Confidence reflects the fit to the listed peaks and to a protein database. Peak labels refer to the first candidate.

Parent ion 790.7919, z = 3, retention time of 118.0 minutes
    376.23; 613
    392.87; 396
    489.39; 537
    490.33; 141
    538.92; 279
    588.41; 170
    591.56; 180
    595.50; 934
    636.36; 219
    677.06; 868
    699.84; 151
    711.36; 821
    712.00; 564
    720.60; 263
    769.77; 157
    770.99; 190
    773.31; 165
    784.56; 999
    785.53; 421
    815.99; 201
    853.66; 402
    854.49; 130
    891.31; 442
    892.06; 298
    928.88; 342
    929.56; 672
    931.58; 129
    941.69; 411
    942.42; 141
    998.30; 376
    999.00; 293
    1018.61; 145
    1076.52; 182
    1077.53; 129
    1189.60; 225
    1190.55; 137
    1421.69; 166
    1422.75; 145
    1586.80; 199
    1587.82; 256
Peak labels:
376.23  y1
489.39  y2
588.41  y3
784.56  y5
392.87  y5(2+)
931.58  y6
1018.61  y7
591.56  y8(2+)
636.36  b4
1076.52  b8
538.92  b8(2+)
1189.60  b9
595.50  b9(2+)
677.06  b10(2+)
720.60  b11(2+)
1586.80  b12
941.69  b15(2+)
998.30  b16(2+)
1421.69  b11-H2O
711.36  b11-H2O(2+)
490.33  y2+i
785.53  y5+i
1077.53  b8+i
1190.55  b9+i
1422.75  b11-H2O+i
Proposed sequence: [+229.1629]-SYGVPDDLLYSFPVVIK[+229.1629]
How sure: 99%
Next best: nothing close
Molecular formula: C108[13C]8H178N20[15N]2O30; Precursor mass error: +10.6 ppm; Bond coverage: 9 of 16; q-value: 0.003; Protein: Malate dehydrogenase, cytoplasmic (MDH1, P40925); Species: Homo sapiens; Specificity: one end was not made by the enzyme; Order not shown by the fragments: S1-V4, P5-L8, P13-V14

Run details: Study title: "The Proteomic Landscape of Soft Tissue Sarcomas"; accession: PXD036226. Source organism: Homo sapiens. Sample conditions: material: formalin-fixed paraffin-embedded tumour tissue; clinical group: soft tissue sarcoma; mixed: 10 sarcoma patient samples plus pooled reference; fraction: high-pH fraction 04. The protease here was trypsin. Recorded with CID fragmentation (instrument: Orbitrap Fusion Lumos). Fragments were measured at unit resolution, so match them within 0.5 m/z.